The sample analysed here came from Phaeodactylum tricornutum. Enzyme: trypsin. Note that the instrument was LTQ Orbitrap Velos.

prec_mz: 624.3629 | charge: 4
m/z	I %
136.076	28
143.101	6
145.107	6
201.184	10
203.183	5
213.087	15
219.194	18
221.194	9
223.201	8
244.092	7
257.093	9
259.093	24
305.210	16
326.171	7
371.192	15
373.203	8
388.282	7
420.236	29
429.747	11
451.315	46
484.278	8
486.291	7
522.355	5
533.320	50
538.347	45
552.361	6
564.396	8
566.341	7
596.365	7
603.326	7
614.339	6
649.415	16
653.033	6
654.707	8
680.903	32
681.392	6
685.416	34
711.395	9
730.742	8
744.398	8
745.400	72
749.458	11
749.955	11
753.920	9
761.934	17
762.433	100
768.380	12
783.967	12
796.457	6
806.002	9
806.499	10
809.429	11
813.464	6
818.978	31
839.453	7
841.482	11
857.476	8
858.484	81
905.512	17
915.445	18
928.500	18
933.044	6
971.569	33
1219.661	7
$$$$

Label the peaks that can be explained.
m/z 762.433: y(7)²⁺
m/z 858.484: b(5)
m/z 745.400: b(4)
m/z 533.320: b(2)
m/z 451.315: y(1)
m/z 538.347: y(2)
m/z 685.416: y(3)
m/z 971.569: b(6)
m/z 680.903: y(6)²⁺
m/z 818.978: y(8)²⁺
m/z 420.236: b(1)
m/z 136.076: immonium Y
m/z 928.500: y(5)
m/z 905.512: b(10)²⁺
m/z 305.210: whole tag
m/z 213.087: internal-PD
m/z 783.967: b(8)²⁺
m/z 841.482: b(9)²⁺
m/z 711.395: internal-YK[iTRAQ8plex]D
m/z 753.920: y(7)-NH3²⁺
m/z 654.707: y(11)³⁺
m/z 839.453: internal-YK[iTRAQ8plex]DQ
m/z 596.365: internal-YK[iTRAQ8plex]
m/z 244.092: internal-DQ
m/z 326.171: internal-LPD

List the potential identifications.
[iTRAQ8plex]-DLPDLIYK[iTRAQ8plex]DQFSK[iTRAQ8plex] [very strong]

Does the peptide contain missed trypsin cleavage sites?
The missed-cleavage count is 1, with no cut after K8.